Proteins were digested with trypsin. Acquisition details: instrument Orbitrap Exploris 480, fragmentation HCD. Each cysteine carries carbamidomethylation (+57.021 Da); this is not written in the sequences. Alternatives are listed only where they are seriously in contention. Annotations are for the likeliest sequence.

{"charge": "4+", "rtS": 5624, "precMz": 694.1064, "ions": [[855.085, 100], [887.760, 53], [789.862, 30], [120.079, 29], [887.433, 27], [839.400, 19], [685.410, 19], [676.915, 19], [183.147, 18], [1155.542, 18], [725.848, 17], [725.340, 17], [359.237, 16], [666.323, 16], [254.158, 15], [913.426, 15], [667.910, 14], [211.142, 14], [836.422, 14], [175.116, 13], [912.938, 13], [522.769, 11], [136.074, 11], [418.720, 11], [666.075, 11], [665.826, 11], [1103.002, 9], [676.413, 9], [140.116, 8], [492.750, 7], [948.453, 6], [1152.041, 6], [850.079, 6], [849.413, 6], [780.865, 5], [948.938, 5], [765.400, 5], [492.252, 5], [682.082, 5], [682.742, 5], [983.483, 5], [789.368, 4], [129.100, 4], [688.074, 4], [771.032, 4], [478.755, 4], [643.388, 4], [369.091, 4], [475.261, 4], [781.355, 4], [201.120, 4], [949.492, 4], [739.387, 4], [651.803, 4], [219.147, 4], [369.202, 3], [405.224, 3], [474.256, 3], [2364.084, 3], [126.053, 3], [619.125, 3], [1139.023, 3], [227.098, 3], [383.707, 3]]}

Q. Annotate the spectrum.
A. 175.12 [y1], 359.24 [y3], 474.26 [y4], 789.37 [y7], 522.77 [y9(2+)], 651.80 [y11(2+)], 725.34 [y12(2+)], 789.86 [y13(2+)], 839.40 [y14(2+)], 912.94 [y15(2+)], 948.45 [y16(2+)], 1155.54 [y20(2+)], 855.09 [y22(3+)], 887.43 [y23(3+)], 665.83 [y23(4+)], 211.14 [b2], 475.26 [b9(2+)], 780.87 [y13-H2O(2+)], 781.36 [y13-NH3(2+)], 183.15 [a2], 254.16 [int PR], 120.08 [F immonium], 136.07 [Y immonium], 666.08 [y23(4+) M+1], 666.32 [y23(4+) M+2], 725.85 [y12(2+) M+1], 887.76 [y23(3+) M+1]

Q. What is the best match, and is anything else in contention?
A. {"IPPRPPGYAFVEFEEVRDAEDAIR": "99%"}